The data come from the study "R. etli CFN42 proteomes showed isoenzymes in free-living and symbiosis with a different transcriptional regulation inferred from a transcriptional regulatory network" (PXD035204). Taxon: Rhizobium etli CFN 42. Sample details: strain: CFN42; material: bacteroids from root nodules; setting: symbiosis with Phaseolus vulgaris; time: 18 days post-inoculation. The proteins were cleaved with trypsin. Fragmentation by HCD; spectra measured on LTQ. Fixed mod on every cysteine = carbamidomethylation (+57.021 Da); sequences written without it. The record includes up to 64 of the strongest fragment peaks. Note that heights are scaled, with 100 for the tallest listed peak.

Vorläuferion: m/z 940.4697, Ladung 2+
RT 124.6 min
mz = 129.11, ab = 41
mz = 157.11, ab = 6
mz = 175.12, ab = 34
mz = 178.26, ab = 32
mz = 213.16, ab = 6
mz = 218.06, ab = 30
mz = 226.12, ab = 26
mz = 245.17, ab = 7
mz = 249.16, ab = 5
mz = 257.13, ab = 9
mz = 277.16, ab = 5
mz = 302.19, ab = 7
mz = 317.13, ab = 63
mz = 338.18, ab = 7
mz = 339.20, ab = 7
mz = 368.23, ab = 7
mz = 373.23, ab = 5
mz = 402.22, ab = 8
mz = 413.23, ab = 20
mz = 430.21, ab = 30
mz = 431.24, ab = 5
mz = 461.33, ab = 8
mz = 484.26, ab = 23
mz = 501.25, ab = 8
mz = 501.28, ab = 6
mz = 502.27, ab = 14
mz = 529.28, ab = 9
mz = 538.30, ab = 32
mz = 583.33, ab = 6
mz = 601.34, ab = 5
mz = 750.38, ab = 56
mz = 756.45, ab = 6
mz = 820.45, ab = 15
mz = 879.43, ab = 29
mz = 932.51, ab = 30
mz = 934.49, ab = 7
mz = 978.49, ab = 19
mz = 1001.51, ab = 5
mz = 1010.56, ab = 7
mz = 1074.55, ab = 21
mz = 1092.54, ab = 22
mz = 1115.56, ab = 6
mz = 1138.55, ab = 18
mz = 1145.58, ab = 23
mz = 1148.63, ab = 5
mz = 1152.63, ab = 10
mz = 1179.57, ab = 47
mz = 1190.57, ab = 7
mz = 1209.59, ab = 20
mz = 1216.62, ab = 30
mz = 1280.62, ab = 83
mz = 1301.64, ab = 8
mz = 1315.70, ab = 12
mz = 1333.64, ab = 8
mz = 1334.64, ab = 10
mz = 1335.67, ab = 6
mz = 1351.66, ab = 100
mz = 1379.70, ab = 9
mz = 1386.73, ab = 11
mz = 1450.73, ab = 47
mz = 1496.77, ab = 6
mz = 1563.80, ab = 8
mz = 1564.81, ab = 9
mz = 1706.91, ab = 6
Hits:
#1 GCVLVATSNVEPDSLYR | 99%
Mods: only the fixed ones; Chemical formula: C80H130N22O28S; Calculated mass: 1878.9146 Da; Bonds covered: 13 of 16; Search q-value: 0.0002; Observed mass: 1878.925 Da
Assigned peaks: y1-H2O at 157.11, y1 at 175.12, int VL at 213.16, b2 at 218.06, int LY-CO at 249.16, int LY at 277.16, b3 at 317.13, y2 at 338.18, a4 at 402.22, b4 at 430.21, b5 at 529.28, y4 at 538.30, y6 at 750.38, y7 at 879.43, y8 at 978.49, b10 at 1001.51, y9 at 1092.54, y10 at 1179.57, y11 at 1280.62, y12-H2O at 1333.64, y12-NH3 at 1334.64, y12 at 1351.66, y13 at 1450.73, y14 at 1563.80, y14 13C at 1564.81